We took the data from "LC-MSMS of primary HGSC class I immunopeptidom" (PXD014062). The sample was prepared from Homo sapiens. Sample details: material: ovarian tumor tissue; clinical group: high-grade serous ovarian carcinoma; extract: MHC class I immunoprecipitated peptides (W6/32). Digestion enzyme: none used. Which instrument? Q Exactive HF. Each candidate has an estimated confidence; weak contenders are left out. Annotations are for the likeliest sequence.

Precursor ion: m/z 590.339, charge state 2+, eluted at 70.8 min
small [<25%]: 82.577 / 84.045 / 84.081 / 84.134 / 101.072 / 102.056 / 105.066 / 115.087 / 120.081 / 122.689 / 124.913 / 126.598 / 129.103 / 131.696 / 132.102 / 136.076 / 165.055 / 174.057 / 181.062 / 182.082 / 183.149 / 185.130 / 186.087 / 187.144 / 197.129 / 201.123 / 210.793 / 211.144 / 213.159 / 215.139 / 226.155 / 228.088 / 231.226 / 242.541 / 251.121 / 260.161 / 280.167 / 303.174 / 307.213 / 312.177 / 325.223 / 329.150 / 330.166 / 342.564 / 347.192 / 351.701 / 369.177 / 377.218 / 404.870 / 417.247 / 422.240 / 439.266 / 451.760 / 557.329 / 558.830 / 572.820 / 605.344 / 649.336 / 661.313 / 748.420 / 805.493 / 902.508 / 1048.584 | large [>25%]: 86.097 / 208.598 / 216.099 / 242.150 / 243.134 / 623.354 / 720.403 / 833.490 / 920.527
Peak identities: 84.045 is immonium Q-NH3 | 84.081 is immonium K-NH3 | 86.097 is immonium L/I | 101.072 is immonium Q | 132.102 is y1 | 183.149 is int PL-CO | 197.129 is int PV | 201.123 is int LS | 211.144 is int PL | 216.099 is int SQ | 226.155 is b2 | 242.150 is y2-H2O | 243.134 is y2-NH3 | 260.161 is y2 | 303.174 is b6-H2O++ | 307.213 is b3-H2O | 312.177 is b6++ | 325.223 is b3 | 330.166 is y3-NH3 | 347.192 is y3 | 351.701 is b7-H2O++ | 417.247 is b8++ | 422.240 is b4-NH3 | 439.266 is b4 | 451.760 is b9-H2O++ | 557.329 is y5 | 605.344 is b6-H2O | 623.354 is b6 | 720.403 is b7 | 805.493 is a8 | 833.490 is b8 | 902.508 is b9-H2O | 920.527 is b9 | 1048.584 is b10
Assignment: KPVNPSPLSQL
Assignment confidence: 0.99
Modifications: none
Elemental formula: C53H90N14O16
Calculated mass: 1178.6659 Da
Matched intensity: 74%
Cleavages seen: 8 of 10
Order not shown by the fragments: K1-P2, P5-S6